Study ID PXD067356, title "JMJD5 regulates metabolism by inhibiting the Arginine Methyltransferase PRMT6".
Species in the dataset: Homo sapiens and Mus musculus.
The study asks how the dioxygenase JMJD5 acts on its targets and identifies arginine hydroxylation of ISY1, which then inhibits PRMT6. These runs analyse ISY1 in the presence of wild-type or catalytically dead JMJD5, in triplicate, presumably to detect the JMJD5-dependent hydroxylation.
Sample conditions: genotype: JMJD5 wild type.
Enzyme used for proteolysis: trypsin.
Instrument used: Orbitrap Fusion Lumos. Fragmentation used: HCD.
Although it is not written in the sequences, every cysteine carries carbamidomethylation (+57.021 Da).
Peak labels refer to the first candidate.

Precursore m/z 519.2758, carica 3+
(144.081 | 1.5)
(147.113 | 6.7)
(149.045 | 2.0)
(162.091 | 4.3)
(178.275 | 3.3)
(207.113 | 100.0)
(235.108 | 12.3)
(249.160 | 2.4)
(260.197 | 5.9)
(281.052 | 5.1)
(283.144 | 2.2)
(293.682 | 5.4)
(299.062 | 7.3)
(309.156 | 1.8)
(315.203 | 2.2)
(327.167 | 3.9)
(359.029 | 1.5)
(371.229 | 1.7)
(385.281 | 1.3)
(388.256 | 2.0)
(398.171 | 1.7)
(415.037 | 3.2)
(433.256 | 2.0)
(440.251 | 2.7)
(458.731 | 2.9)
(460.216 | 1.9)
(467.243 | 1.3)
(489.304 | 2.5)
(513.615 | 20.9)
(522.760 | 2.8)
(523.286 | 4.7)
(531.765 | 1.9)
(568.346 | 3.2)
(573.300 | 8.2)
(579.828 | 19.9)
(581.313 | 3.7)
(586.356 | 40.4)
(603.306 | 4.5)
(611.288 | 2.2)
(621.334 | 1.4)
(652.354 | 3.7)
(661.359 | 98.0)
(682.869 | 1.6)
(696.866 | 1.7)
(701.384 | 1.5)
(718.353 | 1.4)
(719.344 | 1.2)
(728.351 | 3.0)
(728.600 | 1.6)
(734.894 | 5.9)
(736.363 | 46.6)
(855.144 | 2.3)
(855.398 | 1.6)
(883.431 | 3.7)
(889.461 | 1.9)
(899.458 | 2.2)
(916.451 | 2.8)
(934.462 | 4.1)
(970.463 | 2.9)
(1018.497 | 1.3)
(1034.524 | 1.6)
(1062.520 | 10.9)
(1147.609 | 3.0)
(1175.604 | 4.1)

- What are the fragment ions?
  207.113 = a2+; 661.359 = y11++; 586.356 = y5+; 579.828 = y10++; 235.108 = b2+; 147.113 = y1+; 260.197 = y2+; 734.894 = y12++; 293.682 = y5++; 523.286 = y9++; 327.167 = PTQ internal; 652.354 = y11-H2O++; 568.346 = y5-H2O+; 970.463 = b8+; 440.251 = PTQI internal; 489.304 = y4+; 388.256 = y3+; 433.256 = YIR internal; 889.461 = y8+; 460.216 = RSTD internal; 309.156 = PTQ-H2O internal; 371.229 = y3-NH3+; 398.171 = b3+; 701.384 = y6+

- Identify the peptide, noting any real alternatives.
  SFYIRSTDPTQIK (99%)